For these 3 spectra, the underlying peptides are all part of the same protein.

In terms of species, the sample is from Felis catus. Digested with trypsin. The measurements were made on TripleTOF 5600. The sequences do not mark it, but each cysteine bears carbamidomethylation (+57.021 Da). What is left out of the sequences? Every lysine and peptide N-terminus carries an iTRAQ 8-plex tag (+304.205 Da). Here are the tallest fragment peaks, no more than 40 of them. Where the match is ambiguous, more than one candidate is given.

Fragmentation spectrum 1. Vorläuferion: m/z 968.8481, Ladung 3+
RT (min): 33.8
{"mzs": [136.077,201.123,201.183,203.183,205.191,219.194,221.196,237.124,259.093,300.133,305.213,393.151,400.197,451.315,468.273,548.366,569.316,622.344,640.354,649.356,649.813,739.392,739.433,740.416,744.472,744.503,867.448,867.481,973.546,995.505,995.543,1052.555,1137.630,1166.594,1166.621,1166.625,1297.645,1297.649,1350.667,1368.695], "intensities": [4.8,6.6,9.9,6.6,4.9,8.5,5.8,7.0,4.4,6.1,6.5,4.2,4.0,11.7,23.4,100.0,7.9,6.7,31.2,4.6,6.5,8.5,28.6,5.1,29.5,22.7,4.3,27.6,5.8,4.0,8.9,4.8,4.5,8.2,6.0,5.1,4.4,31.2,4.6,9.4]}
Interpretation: YTAVQQGNMAVTVTYGGDPVPK
Confidence: confident
Could also be: n/a
Marked peaks:
imm. Y 136.077
int VT 201.123
intact tag 305.213
y1 451.315
b1 468.273
y2 548.366
b2 569.316
b3-18 622.344
b3 640.354
b4 739.433
y4 744.503
b5 867.481
y7 973.546
b6 995.543
b7 1052.555
b8 1166.621
b9 1297.649
b10-18 1350.667
b10 1368.695

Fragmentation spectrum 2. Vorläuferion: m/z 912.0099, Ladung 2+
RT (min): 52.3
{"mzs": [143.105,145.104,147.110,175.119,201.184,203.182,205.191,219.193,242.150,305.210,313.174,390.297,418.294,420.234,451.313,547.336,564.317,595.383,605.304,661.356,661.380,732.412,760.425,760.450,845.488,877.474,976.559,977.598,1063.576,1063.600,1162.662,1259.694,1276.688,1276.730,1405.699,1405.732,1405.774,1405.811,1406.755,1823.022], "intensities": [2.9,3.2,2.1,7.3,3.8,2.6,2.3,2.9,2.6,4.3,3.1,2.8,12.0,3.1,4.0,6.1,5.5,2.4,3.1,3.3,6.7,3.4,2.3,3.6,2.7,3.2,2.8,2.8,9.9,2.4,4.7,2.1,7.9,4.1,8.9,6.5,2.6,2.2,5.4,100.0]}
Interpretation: LENVSVALEFLER
Confidence: confident
Could also be: n/a
Marked peaks:
y1 175.119
intact tag 305.210
a1 390.297
b1 418.294
b2 547.336
y4 564.317
b3 661.380
b4 760.450
y7 877.474
y8 976.559
y9 1063.576
y10 1162.662
b9 1259.694
y11 1276.688
y12 1405.732
b10 1406.755
parent 1823.022

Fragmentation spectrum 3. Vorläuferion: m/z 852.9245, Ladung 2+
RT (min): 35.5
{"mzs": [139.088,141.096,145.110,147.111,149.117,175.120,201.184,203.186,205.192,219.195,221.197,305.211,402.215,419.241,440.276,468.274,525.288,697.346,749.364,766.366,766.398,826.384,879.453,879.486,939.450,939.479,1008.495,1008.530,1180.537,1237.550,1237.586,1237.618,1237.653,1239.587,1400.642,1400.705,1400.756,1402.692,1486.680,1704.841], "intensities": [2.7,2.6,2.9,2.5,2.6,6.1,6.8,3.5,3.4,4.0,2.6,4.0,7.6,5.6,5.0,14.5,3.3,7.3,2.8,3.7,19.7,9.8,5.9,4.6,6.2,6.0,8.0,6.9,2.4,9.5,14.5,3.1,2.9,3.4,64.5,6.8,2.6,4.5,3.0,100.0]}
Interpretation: YGGDEIPYSPFR
Confidence: confident
Could also be: n/a
Marked peaks:
y1 175.120
intact tag 305.211
y3-17 402.215
y3 419.241
a1 440.276
b1 468.274
b2 525.288
b4 697.346
y6-17 749.364
y6 766.398
b5 826.384
y7 879.486
b6 939.479
y8 1008.530
y11 1237.586

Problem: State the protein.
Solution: Calponin-homology (CH) domain-containing protein (FLNC, A0ABI7X0H7).